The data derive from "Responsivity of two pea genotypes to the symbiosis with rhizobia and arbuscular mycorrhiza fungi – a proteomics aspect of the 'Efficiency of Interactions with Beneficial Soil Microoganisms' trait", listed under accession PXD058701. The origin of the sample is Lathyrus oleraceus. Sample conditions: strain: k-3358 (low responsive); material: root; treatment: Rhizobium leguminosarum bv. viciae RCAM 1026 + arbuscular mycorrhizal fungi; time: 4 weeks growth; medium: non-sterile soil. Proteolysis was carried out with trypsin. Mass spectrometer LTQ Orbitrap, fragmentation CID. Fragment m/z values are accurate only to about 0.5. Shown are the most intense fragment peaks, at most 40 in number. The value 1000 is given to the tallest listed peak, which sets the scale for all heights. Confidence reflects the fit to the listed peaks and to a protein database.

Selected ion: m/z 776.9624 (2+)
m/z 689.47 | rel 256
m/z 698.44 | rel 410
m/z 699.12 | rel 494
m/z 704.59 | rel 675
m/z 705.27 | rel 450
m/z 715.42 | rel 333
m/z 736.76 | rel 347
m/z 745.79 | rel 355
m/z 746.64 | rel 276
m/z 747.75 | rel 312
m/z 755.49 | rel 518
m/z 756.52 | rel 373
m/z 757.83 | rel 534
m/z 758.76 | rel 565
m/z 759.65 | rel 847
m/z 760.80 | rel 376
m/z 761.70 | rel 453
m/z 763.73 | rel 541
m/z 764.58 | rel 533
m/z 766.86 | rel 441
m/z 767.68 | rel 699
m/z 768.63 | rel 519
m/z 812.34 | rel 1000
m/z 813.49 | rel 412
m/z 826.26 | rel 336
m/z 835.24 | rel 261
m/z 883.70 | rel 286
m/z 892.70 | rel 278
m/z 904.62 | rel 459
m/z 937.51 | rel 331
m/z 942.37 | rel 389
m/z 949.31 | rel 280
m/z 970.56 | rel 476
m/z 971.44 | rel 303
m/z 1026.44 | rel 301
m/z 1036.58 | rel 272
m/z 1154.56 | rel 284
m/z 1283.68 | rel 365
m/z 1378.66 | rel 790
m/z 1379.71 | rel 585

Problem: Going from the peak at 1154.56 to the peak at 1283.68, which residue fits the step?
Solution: The step is 129.12; glutamate (E) has residue mass 129.04 and matches it.

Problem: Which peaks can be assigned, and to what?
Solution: y_7 (715.42); prec-H2O²⁺ (767.68); b_8 (937.51); y_9 (942.37); b_9 (1036.58); y_11 (1154.56); y_12 (1283.68); b_13 (1378.66); b_13 M+1 (1379.71)

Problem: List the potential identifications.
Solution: LRELVNLVVVAGDR, almost certain

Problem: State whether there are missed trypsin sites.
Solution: No cut occurred after R2, so the count is 1.

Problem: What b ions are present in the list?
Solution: b8, b9 and b13.

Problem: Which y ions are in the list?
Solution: y7, y9, y11 and y12.

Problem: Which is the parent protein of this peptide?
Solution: Sucrose synthase (Sus1, Q9T0M9, Pisum sativum), residues 598 to 611; number of other genes with the same peptide: 3.